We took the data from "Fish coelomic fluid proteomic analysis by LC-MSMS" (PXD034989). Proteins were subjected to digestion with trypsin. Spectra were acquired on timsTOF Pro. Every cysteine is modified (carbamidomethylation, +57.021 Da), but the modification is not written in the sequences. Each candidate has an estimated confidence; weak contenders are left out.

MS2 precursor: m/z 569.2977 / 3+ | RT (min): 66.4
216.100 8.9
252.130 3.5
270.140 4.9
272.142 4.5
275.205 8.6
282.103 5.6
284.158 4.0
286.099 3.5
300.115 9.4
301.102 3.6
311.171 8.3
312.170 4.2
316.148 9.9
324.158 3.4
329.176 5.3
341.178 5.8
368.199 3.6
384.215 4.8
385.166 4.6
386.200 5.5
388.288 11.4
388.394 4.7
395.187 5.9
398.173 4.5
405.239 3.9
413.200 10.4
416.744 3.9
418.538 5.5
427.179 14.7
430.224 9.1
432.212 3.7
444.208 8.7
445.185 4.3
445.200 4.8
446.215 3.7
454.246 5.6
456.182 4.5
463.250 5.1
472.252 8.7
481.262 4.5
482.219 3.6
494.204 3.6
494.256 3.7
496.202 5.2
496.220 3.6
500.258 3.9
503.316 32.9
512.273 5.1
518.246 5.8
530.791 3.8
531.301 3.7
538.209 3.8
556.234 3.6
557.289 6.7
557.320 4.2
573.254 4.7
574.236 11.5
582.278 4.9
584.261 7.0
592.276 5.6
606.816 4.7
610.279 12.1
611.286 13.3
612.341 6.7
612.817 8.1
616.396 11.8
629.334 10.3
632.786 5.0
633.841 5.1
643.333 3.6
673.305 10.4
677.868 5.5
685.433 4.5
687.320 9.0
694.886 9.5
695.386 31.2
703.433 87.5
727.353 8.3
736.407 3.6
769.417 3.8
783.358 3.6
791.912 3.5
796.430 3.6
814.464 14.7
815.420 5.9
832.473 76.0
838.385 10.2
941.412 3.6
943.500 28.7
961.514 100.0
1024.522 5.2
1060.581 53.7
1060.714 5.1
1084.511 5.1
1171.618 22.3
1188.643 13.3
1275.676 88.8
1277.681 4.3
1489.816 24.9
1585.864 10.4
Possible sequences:
1) DTTLSQVEESLDLKK (very high, 99%)
Molecular formula: C72H124N18O29
Error: -4.0 ppm
Matched intensity: 62%
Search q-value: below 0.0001
Protein: Antithrombin-III (serpinc1, A0A8D0D527)
Protein positions: 305-319
Stretches of unproven order: D1-T2
Labelled peaks: y2 275.21, b3-H2O 300.12, int. SLD 316.15, y3 388.29, b4-H2O 413.20, y7++ 416.74, int. TLSQ 430.22, int. SQVE 444.21, y8-H2O++ 472.25, y8++ 481.26, y4 503.32, b5 518.25, y9++ 530.79, y5 616.40, y11-H2O++ 629.33, y6-H2O 685.43, y12++ 694.89, y6 703.43, b7-H2O 727.35, y13-H2O++ 736.41, y7-H2O 814.46, y7 832.47, y8-H2O 943.50, y8 961.51, y9 1060.58, y10-NH3 1171.62, y10 1188.64, y11 1275.68, y13 1489.82